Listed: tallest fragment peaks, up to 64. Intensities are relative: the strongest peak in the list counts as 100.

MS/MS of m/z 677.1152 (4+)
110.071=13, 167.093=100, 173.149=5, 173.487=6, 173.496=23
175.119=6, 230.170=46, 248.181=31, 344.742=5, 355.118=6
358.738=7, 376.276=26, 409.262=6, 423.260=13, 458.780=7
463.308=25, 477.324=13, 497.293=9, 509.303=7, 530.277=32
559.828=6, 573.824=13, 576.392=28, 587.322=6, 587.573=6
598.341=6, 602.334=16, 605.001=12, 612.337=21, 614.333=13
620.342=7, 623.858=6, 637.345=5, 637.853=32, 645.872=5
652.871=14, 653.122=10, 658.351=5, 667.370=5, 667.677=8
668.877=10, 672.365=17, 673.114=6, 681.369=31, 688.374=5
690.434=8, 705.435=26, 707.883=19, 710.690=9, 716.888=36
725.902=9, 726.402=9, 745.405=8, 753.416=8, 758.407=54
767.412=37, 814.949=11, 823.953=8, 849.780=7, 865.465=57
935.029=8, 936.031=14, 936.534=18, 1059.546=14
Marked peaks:
y1+	376.276
y2+	463.308
y3+	576.392
y4+	705.435
y5+	865.465
y6+	1059.546
y6++	530.277
y8++	637.345
b2++	358.738
b3++	423.260
b4++	458.780
b5++	509.303
b6++	573.824
b7++	602.334
b8++	637.853
b9++	681.369
b10++	716.888
b11++	767.412
b12++	823.953
b13+++	614.333
b14+++	667.677
b15+++	710.690
b9-H2O++	672.365
b10-H2O++	707.883
b11-H2O++	758.407
b12-H2O++	814.949
internal H[+57.0215]C[+57.0215]	355.118
H immonium	110.071
intact tag	230.170
Candidates: {"[+229.1629]-K[+229.1629]EEATEGASATLH[+57.0215]C[+57.0215]ELSK[+229.1629]": "90%"}
PTMs: a TMT 6/10/11-plex tag on the N-terminus, a TMT 6/10/11-plex tag on K1, carbamidomethylation on H13, carbamidomethylation on C14 and a TMT 6/10/11-plex tag on K18
Formula: C106[13C]12H196N27[15N]3O39S
Precursor error: +0.2 ppm
Bonds covered: 16 of 17
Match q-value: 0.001
Order not fixed by the main ion series: K1-E2

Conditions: This sample is of Sus scrofa domesticus origin. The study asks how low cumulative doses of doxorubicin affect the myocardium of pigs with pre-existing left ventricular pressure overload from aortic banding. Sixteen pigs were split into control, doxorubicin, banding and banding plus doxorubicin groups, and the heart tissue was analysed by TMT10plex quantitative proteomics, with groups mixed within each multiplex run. Recorded for this sample: strain: Large White; material: myocardial tissue. Digestion protease: trypsin. The fragmentation method was HCD, and the measurements were made on Orbitrap Fusion.